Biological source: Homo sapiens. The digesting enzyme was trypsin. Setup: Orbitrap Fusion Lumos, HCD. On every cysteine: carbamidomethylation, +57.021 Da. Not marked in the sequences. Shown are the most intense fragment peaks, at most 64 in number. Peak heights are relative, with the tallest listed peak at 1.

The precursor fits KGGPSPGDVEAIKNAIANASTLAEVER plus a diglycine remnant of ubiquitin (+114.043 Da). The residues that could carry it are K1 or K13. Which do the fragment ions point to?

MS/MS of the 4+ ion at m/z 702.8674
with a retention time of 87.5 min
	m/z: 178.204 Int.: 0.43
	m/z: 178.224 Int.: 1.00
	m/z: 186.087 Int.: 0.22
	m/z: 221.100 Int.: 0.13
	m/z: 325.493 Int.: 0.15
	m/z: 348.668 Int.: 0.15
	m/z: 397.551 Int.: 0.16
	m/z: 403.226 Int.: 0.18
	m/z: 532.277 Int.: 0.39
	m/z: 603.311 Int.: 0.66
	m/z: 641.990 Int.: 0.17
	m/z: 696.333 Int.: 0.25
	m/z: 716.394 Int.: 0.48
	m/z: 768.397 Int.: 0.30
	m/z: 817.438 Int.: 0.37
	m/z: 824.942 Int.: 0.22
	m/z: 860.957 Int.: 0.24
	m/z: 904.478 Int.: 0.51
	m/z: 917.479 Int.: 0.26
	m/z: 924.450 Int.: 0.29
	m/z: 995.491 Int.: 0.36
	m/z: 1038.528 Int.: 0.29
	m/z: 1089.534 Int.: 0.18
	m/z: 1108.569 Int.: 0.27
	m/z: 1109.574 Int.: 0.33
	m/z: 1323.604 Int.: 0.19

With the modification at K13, the peptide reads KGGPSPGDVEAIK(+114.04)NAIANASTLAEVER. Compatible with b_10 at 924.450, b_11 at 995.491 and b_12 at 1108.569: K13. Not compatible: K1.

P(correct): 0.99
Matched peaks: 403.226 = y_3 | 532.277 = y_4 | 603.311 = y_5 | 716.394 = y_6 | 817.438 = y_7 | 904.478 = y_8 | 1089.534 = y_10 | 696.333 = b_8 | 348.668 = b_8^2 | 924.450 = b_10 | 995.491 = b_11 | 1108.569 = b_12 | 768.397 = b_15^2 | 824.942 = b_16^2 | 917.479 = b_18^2 | 1038.528 = b_21-17^2 | 186.087 = internal NA | 1109.574 = b_12 M+1